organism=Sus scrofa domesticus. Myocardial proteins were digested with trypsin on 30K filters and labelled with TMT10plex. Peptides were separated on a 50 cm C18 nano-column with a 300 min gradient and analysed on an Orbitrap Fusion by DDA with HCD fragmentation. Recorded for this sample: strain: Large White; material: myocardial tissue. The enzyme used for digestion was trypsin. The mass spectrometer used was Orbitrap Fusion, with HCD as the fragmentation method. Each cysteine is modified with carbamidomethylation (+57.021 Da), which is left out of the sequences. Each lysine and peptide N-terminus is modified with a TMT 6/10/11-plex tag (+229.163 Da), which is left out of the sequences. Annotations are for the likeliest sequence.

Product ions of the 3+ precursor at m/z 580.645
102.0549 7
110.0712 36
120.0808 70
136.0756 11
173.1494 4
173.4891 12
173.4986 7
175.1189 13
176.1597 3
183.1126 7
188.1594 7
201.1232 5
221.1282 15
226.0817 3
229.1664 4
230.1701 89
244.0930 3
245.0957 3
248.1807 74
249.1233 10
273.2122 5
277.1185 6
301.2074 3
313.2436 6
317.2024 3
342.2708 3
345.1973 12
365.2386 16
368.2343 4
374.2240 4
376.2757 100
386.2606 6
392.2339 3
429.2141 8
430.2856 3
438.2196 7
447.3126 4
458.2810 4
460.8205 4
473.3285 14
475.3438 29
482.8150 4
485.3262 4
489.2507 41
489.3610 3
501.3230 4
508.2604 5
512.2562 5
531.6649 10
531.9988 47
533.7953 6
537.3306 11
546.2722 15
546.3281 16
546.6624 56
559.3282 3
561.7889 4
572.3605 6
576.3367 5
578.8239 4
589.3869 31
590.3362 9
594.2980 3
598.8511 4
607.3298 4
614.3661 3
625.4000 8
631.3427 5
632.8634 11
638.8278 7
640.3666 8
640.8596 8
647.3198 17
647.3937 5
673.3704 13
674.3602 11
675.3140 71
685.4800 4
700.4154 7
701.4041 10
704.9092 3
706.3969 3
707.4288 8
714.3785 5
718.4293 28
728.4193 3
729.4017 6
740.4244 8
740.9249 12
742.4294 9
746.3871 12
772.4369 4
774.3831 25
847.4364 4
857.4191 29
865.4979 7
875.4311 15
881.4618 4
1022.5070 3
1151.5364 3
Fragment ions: y1 = 376.2757, y2 = 475.3438, y3 = 589.3869, y4 = 718.4293, y5 = 865.4979, b1 = 317.2024, b2 = 374.2240, b3 = 489.2507, b4 = 546.2722, b5 = 675.3140, b6 = 774.3831, b7 = 875.4311, b8 = 1022.5070, b9 = 1151.5364, y3-NH3 = 572.3605, y4-H2O = 700.4154, y4-NH3 = 701.4041, b7-H2O = 857.4191, a5 = 647.3198, a6 = 746.3871, a7 = 847.4364, imm(E) = 102.0549, imm(F) = 120.0808, whole tag = 230.1701
Sequences that fit:
#1 SGN[+0.9840]GEVTFENVK: 99%
PTMs: deamidation on N3; Formula: C70[13C]8H124N16[15N]2O26; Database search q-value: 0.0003; Taxon: Sus scrofa; Observed mass: 1738.913 Da; Residues whose order the peaks leave open: none